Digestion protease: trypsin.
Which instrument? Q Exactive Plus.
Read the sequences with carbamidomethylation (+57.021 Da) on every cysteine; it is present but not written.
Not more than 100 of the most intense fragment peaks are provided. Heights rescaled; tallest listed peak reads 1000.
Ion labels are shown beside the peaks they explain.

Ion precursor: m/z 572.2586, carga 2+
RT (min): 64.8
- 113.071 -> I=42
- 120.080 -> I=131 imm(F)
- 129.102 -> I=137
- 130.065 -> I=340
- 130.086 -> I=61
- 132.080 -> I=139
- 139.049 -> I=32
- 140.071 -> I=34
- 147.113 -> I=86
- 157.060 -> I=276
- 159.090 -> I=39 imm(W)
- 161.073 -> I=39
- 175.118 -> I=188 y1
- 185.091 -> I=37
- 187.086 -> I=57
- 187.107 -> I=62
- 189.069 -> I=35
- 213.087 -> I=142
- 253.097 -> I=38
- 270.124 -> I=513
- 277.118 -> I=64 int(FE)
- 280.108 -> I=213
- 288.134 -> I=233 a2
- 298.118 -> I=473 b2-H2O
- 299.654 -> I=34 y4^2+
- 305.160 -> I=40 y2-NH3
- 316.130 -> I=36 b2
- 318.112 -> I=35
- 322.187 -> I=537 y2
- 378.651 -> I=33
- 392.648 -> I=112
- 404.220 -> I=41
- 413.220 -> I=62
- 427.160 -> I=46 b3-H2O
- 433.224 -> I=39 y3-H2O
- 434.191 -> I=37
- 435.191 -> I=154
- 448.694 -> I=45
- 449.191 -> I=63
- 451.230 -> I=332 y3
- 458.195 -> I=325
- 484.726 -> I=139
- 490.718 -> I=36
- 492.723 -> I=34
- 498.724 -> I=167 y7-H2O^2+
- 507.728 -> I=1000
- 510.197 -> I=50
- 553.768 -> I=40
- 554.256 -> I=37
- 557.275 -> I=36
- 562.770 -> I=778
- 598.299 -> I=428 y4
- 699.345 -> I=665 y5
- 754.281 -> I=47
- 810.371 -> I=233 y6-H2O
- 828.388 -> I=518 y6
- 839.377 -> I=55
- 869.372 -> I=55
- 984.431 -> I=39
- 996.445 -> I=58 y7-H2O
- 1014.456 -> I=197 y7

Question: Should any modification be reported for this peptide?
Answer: The answer is no.

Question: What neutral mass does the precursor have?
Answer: M = (m/z − 1.00728) × 2 = 1142.503 Da.

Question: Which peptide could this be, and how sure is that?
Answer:
* EWETFEFR	0.99

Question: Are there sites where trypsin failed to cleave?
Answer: No missed cleavages.